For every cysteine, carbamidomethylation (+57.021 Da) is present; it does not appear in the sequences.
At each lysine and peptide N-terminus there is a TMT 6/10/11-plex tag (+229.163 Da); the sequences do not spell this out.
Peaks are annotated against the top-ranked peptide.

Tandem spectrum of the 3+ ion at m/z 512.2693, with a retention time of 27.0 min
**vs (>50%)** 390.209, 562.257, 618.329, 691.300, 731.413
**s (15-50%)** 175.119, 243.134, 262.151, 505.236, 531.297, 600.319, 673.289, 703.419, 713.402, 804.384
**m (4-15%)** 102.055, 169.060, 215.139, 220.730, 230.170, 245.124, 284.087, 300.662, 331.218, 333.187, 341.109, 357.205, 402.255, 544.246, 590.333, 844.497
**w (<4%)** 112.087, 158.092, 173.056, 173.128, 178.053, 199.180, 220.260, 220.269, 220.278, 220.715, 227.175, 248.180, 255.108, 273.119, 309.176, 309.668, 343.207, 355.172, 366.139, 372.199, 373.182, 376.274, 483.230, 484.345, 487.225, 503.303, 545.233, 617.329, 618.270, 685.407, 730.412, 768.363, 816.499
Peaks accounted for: 731.413 = b5 | 618.329 = b4 | 562.257 = y6 | 691.300 = y7 | 390.209 = y4 | 600.319 = b4-H2O | 531.297 = b3 | 804.384 = y8 | 703.419 = a5 | 262.151 = y2 | 713.402 = b5-H2O | 505.236 = y5 | 175.119 = y1 | 673.289 = y7-H2O | 243.134 = int. LE | 844.497 = b6 | 215.139 = int. LE-CO | 102.055 = imm E | 245.124 = y2-NH3 | 333.187 = y3 | 230.170 = cleaved tag | 402.255 = b2 | 590.333 = a4 | 331.218 = b1 | 544.246 = y6-H2O | 158.092 = y1-NH3 | 372.199 = y4-H2O | 199.180 = int. LL-CO | 545.233 = y6-NH3 | 227.175 = int. LL | 373.182 = y4-NH3 | 112.087 = imm R-NH3 | 173.056 = int. GN[Deamidated] | 487.225 = y5-H2O | 816.499 = a6 | 503.303 = a3 | 273.119 = y6-NH3^2
Candidate peptides:
- TAESLLEGN[Deamidated]GASR (prob. 0.99)
Backbone bonds with an ion: 12 of 12
From protein: Phosphoenolpyruvate synthase (DQK91_06945, A0A6P1ZK04)
Residues: 471-483
Precursor neutral mass: 1533.786 Da
Residues the ladder does not order: none

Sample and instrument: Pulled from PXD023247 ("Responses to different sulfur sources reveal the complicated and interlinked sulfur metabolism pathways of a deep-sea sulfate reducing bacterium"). Organism: Oceanidesulfovibrio marinus. Proteins were subjected to digestion with trypsin. The measurements used Q Exactive Plus as the mass spectrometer and HCD for fragmentation.